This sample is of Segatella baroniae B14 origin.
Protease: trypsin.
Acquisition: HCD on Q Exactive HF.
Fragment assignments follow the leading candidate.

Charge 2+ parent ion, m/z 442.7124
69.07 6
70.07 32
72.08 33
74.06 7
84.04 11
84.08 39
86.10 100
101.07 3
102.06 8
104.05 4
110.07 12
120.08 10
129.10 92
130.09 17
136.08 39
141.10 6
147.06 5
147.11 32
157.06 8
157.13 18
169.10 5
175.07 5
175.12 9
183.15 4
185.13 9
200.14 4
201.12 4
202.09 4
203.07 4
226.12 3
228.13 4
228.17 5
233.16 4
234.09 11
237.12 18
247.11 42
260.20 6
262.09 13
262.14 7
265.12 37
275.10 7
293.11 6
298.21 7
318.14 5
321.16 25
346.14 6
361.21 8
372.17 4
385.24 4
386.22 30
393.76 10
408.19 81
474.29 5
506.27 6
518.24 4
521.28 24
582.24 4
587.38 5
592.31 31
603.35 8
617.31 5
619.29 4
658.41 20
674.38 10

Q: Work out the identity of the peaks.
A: 147.11: y1 +K | 321.16: y2 +C[Propionamide] | 408.19: y3 +S | 521.28: y4 +I | 592.31: y5 +A | 293.11: b2 +EY | 129.10: y1-18 | 130.09: y1-17 | 275.10: b2-18 | 346.14: b3-18 | 102.06: a1 | 265.12: a2 | 157.13: int(AI-28) | 185.13: int(AI) | 201.12: int(IS) | 234.09: int(SC[Propionamide]-28) | 262.09: int(SC[Propionamide]) | 84.04: imm(E-18) | 84.08: imm(K-17) | 86.10: imm(L/I) | 136.08: imm(Y)

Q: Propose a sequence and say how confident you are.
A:
1. EYAISC[Propionamide]K (prob. 90%)

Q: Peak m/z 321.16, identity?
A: m/z 321.16 represents y2, namely the last 2 residues (CK), charge 1+.